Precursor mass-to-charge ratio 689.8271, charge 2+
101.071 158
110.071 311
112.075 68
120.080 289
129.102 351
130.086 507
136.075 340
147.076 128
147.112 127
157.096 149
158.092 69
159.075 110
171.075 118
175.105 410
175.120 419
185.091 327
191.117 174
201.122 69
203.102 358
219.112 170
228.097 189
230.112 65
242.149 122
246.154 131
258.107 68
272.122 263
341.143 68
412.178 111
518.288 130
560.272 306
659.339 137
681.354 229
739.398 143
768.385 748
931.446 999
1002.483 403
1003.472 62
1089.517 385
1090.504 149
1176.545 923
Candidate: TTSSAYSYTLER
Confidence: firm
Modifications: none | Elemental formula: C59H91N15O23 | Theoretical neutral mass: 1377.6412 Da | Precursor mass error: -1.1 ppm | Intensity explained: 59% | Cleavages seen: 8 of 11 | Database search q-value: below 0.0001 | Residues whose order the peaks leave open: T9-E11
Ions assigned: 136.075 = imm. Y | 158.092 = y1-NH3 | 159.075 = int(SA) | 175.105 = a2 | 175.120 = y1 | 185.091 = b2-H2O | 203.102 = b2 | 272.122 = b3-H2O | 518.288 = y4 | 681.354 = y5 | 768.385 = y6 | 931.446 = y7 | 1002.483 = y8 | 1089.517 = y9 | 1176.545 = y10

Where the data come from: Sample organism: Mus musculus. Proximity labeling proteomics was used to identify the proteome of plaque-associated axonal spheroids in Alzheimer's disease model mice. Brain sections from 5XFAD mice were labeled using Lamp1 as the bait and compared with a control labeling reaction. Recorded for this sample: treatment: proximity labeling with Lamp1 bait. The protein sample was treated with trypsin for digestion. How were the spectra acquired? On Q Exactive, using HCD.